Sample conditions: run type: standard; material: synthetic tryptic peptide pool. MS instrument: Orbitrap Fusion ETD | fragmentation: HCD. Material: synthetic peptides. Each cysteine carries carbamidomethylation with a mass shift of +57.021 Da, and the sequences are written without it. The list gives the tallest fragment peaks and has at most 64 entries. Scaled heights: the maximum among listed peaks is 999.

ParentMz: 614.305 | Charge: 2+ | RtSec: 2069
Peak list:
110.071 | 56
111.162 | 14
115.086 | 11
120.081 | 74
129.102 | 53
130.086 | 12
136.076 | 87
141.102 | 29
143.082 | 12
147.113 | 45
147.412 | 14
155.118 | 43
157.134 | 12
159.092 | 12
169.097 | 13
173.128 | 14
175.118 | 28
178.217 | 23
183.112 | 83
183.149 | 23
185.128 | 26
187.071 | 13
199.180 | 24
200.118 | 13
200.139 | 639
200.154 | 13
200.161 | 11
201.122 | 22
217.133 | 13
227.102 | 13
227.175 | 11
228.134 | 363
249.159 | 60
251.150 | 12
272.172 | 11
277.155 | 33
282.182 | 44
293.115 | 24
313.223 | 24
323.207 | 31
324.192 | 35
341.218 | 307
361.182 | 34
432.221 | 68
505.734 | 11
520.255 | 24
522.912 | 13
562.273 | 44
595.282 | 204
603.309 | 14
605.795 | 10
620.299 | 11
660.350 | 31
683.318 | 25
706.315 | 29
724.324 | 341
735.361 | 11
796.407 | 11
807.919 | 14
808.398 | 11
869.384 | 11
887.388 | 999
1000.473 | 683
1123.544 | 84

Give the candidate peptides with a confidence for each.
NLLYEYAREG (confident)

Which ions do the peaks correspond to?
887.39: y7, 1000.47: y8, 200.14: a2, 228.13: b2, 724.32: y6, 341.22: b3, 595.28: y5, 136.08: imm(Y), 432.22: y4, 249.16: internal LY-28, 324.19: b3-17, 361.18: y3, 277.16: internal LY, 323.21: b3-18, 706.32: y6-18, 520.26: internal EYAR, 293.12: internal YE, 313.22: a3, 199.18: internal LL-28, 187.07: y2-18, 227.18: internal LL, 869.38: y7-18, 605.80: precursor-17^2

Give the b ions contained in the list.
b2 and b3.